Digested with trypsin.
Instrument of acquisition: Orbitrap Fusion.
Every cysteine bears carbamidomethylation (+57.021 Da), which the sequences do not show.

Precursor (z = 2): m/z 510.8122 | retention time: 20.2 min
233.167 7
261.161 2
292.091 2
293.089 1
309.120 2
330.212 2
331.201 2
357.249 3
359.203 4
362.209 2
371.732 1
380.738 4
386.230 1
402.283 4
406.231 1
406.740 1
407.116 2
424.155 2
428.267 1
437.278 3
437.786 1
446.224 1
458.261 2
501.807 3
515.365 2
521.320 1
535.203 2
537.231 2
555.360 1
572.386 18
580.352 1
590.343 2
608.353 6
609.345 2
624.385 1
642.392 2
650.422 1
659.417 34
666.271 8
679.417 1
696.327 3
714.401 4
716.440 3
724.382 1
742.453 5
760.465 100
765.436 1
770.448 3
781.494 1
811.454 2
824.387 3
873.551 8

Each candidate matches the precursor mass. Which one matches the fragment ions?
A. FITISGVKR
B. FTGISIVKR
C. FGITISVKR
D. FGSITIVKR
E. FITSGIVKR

The answer is FITSGIVKR, option E.

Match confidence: very high
Marked peaks:
233.167,a2
261.161,b2
330.212,y6++
362.209,b3
371.732,y7-H2O++
380.738,y7++
402.283,y3
428.267,y8-H2O++
437.278,y8++
501.807,prec-H2O++
515.365,y4
555.360,y5-NH3
572.386,y5
642.392,y6-NH3
659.417,y6
742.453,y7-H2O
760.465,y7
873.551,y8